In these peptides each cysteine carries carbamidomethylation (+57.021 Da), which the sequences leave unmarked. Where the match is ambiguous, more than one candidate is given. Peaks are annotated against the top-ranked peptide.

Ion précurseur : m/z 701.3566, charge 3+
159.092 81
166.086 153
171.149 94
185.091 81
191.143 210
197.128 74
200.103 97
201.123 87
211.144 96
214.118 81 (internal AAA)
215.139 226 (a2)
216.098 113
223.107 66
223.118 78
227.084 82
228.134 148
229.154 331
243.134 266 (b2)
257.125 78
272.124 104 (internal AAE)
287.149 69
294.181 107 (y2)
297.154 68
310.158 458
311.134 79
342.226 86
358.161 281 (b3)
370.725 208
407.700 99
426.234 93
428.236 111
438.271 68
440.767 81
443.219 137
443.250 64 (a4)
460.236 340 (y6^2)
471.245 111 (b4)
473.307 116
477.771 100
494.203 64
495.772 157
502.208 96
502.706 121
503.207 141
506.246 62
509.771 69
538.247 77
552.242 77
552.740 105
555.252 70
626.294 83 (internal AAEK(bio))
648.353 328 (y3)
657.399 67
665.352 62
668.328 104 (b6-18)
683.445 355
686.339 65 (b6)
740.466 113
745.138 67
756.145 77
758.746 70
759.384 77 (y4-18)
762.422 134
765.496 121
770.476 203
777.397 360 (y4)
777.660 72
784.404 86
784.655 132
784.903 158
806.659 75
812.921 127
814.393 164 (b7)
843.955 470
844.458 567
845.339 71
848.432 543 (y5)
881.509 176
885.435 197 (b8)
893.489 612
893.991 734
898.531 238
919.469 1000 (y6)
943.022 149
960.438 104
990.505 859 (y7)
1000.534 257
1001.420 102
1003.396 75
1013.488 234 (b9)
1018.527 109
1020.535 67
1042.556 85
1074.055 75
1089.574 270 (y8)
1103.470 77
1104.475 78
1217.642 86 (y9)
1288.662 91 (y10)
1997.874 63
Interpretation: IEDLSQQAQVAAAEK(bio)FK (good)
Modifications: biotinylation on K15
Molecular formula: C92H148N24O30S
Calculated mass: 2101.0514 Da
Error: -1.6 ppm
Cleavages seen: 13 of 16
Protein's organism: Drosophila melanogaster
Measured neutral mass: 2101.048 Da
Order not shown by the fragments: I1-E2, S5-Q6, F16-K17

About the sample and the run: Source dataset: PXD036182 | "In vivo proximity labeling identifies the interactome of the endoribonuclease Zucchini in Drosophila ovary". Source organism: Drosophila melanogaster. The sample: material: ovary; extract: streptavidin-enriched biotinylated peptides. Proteolytic enzyme: trypsin. Recorded with HCD fragmentation (instrument: Orbitrap Eclipse).